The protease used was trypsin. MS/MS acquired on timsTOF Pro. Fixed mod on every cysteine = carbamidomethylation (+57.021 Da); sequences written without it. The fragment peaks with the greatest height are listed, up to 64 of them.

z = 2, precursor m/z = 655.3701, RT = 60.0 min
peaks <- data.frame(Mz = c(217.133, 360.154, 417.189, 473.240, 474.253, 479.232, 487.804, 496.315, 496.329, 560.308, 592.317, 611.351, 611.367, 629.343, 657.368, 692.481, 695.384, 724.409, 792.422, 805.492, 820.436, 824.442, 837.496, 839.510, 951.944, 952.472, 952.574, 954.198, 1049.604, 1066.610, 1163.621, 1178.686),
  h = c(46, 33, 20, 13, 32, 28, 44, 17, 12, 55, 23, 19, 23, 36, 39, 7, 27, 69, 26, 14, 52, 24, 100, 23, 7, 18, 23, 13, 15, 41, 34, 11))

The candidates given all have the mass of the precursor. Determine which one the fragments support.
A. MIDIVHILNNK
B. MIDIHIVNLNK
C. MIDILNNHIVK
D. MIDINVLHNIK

The peptide is MIDILNNHIVK (C).

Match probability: 0.99
Fragment assignments: {"217.13": "a2", "360.15": "b3", "473.24": "b4", "479.23": "int(LNNH)", "496.33": "y4", "724.41": "y6", "837.50": "y7", "1163.62": "b10", "1178.69": "y10"}